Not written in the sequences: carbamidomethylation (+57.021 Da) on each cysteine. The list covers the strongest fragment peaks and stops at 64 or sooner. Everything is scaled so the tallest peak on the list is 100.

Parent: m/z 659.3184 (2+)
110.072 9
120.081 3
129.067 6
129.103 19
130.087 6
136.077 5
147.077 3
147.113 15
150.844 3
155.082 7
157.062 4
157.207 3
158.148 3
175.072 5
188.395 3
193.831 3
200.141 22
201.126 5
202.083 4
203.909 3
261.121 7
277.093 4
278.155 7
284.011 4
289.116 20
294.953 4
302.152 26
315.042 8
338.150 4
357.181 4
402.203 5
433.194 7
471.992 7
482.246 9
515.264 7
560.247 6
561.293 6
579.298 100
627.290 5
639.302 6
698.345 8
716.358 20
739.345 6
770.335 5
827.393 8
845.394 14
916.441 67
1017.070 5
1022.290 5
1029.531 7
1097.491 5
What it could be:
* SSNIAEHPGFMK (99%)
PTMs: none; Theoretical neutral mass: 1316.6183 Da; Matched intensity: 74%; Backbone bonds with an ion: 9 of 11; Organism: Homo sapiens; Precursor neutral mass: 1316.622 Da; Stretches of unproven order: G9-F10
Assignments:
110.072 9 immonium H
120.081 3 immonium F
129.067 6 none
129.103 19 y1-18
130.087 6 y1-17
136.077 5 none
147.077 3 a2
147.113 15 y1
150.844 3 none
155.082 7 int PG
157.062 4 b2-18
157.207 3 none
158.148 3 none
175.072 5 b2
188.395 3 none
193.831 3 none
200.141 22 none
201.126 5 none
202.083 4 int SN
203.909 3 none
261.121 7 a3
277.093 4 none
278.155 7 y2
284.011 4 none
289.116 20 b3
294.953 4 none
302.152 26 int PGF
315.042 8 none
338.150 4 int AEH
357.181 4 none
402.203 5 b4
433.194 7 int PGFM
471.992 7 none
482.246 9 y4
515.264 7 y9(2+)
560.247 6 none
561.293 6 none
579.298 100 y5
627.290 5 none
639.302 6 none
698.345 8 none
716.358 20 y6
739.345 6 b7
770.335 5 none
827.393 8 y7-18
845.394 14 y7
916.441 67 y8
1017.070 5 none
1022.290 5 none
1029.531 7 y9
1097.491 5 none

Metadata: Organism(s): Homo sapiens. Which fragmentation method? HCD.